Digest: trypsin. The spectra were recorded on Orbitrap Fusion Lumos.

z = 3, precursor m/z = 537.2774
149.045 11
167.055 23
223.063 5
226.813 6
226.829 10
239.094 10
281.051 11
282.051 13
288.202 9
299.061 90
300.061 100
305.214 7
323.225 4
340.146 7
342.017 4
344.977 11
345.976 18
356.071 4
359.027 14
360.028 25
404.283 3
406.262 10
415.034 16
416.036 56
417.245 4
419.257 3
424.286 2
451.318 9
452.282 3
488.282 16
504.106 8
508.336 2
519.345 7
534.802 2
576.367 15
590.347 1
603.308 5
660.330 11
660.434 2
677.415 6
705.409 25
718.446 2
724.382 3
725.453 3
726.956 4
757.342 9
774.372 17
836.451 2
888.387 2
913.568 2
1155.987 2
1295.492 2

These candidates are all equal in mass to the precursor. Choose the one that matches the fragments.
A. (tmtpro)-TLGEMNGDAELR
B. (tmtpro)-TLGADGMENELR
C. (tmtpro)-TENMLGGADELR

Option A: (tmtpro)-TLGEMNGDAELR. Matched b and y ions per candidate: 11 for A, 6 for B and 5 for C.

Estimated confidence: firm
Assignments: y2 = 288.202; y3 = 417.245; y4 = 488.282; y5 = 603.308; y6 = 660.330; y7 = 774.372; b1 = 406.262; b2 = 519.345; b3 = 576.367; b4 = 705.409; b5 = 836.451; y7-NH3 = 757.342; y8-NH3 = 888.387; a4 = 677.415; cleaved tag = 305.214